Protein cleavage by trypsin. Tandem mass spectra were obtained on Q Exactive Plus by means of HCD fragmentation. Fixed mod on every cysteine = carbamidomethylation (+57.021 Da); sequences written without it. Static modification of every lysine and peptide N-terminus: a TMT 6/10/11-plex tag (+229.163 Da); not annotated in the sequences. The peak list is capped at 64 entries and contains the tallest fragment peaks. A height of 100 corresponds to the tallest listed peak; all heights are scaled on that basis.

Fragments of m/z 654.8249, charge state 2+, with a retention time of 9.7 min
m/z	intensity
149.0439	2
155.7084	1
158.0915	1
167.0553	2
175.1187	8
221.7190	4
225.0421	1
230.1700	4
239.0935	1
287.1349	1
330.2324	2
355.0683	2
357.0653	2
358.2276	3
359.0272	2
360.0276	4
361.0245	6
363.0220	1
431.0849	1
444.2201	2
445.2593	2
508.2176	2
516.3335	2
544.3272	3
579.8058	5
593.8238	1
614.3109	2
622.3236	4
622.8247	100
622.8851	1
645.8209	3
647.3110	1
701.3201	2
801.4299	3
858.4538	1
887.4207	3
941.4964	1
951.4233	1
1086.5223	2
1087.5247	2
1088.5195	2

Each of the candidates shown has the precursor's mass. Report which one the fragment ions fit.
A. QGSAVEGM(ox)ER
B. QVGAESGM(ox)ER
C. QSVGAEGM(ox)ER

C, sequence QSVGAEGM(ox)ER.

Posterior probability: 0.99
Annotation:
precursor-CH4SO++	622.8247
y1	175.1187
intact tag	230.1700
b1	358.2276
b6	801.4299
b3	544.3272
precursor-H2O++	645.8209
y9-CH4SO	887.4207
y4-CH4SO	444.2201
a1	330.2324
b2	445.2593
a3	516.3335
y4	508.2176
y7-CH4SO	701.3201
y1-NH3	158.0915
y9	951.4233
y2-NH3	287.1349
b7	858.4538